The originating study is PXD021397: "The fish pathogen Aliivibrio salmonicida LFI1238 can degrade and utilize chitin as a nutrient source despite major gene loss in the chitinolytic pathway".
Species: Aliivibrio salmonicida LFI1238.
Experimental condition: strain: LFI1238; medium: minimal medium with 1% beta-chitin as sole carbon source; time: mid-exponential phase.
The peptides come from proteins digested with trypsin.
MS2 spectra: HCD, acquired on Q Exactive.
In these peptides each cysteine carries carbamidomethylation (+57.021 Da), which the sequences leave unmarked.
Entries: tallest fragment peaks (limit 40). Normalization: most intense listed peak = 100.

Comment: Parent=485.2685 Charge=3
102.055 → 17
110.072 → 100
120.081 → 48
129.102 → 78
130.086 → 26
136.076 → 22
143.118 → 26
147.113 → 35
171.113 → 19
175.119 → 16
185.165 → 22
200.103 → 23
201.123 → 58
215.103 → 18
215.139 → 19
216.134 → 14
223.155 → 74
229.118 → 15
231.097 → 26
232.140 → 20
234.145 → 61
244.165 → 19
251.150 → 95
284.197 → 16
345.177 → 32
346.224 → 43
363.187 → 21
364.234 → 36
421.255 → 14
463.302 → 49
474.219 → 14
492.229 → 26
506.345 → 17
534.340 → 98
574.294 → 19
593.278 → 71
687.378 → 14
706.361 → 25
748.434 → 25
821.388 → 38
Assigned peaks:
  147.113 y1+ +K
  234.145 y2+ +S
  363.187 y3+ +E
  492.229 y4+ +E
  593.278 y5+ +T
  706.361 y6+ +L
  821.388 y7+ +D
  251.150 b2+ +HI
  364.234 b3+ +L
  463.302 b4+ +V
  534.340 b5+ +A
  748.434 b7+ +VD
  129.102 y1-H2O+
  130.086 y1-NH3+
  216.134 y2-H2O+
  345.177 y3-H2O+
  474.219 y4-H2O+
  346.224 b3-H2O+
  223.155 a2+
  506.345 a5+
  143.118 internal VA-CO
  171.113 internal VA
  201.123 internal DL-CO
  215.103 internal VD
  215.139 internal LT
  229.118 internal DL
  231.097 internal TE
  284.197 internal LVA
  102.055 imm. E
  110.072 imm. H
Potential peptides:
  HILVAVDLTEESK (0.99)
Modified residues: none | Calculated monoisotopic mass: 1452.7824 Da | Matched intensity: 85% | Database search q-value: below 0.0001 | Precursor neutral mass: 1452.784 Da